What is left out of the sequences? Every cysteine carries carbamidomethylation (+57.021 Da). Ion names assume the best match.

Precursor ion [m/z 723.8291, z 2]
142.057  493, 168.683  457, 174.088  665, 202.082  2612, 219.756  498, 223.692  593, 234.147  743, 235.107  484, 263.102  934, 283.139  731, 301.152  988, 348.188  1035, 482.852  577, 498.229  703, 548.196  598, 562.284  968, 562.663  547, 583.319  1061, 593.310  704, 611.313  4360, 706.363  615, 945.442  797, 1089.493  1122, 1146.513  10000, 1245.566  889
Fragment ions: 562.284 is y(5); 945.442 is y(8); 1089.493 is y(10); 1146.513 is y(11); 1245.566 is y(12); 202.082 is b(2); 301.152 is b(3); 283.139 is b(3)-H2O; 174.088 is a(2)
Possible identities:
#1 NSVGGSGYYSQAEK [probable]
Molecular formula: C61H91N17O24; Backbone bonds with an ion: 5 of 13

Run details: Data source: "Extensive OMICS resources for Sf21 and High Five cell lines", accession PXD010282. The study covers Spodoptera frugiperda and Trichoplusia ni. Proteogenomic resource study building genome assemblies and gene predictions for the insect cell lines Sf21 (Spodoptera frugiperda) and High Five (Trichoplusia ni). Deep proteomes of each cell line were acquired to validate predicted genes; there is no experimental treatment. The sample: strain: High Five; material: cells; extract: tryptic peptides, high pH reversed-phase prefractionated; method: MaxQuant Andromeda peak list, HCD FTMS. Digestion of the proteins employed trypsin. Note that fragments of known charge are reported as if singly charged.